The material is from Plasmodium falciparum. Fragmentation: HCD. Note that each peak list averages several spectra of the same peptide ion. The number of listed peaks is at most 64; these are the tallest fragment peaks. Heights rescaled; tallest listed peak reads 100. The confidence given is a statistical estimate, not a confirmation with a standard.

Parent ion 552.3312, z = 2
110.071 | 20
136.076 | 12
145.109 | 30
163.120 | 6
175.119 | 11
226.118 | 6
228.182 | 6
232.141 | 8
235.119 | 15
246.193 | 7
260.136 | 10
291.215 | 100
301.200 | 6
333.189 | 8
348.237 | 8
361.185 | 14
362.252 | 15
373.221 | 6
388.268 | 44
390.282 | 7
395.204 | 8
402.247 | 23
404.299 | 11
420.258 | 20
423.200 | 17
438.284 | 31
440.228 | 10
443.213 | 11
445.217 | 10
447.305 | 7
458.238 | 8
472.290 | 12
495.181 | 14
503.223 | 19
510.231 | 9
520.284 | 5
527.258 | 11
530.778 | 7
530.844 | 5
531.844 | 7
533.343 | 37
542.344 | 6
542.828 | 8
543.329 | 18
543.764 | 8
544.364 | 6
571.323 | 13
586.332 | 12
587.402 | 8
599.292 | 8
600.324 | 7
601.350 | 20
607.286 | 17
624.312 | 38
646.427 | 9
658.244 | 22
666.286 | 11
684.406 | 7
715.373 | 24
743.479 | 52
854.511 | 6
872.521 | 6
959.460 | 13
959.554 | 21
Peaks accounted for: 291.22 y1; 420.26 y2; 533.34 y3; 646.43 y4; 743.48 y5; 872.52 y6; 232.14 b1; 361.19 b2; 458.24 b3; 571.32 b4; 684.41 b5; 402.25 y2-18; 854.51 y6-18; 440.23 b3-18; 333.19 a2; 543.33 parent-18^2; 145.11 intact tag
Candidate peptides:
1) [iTRAQ4plex]-SEPILEK[iTRAQ4plex], probability 0.99
Calculated mass: 1102.6478 Da | Explained intensity: 38% | Bonds covered: 6 of 6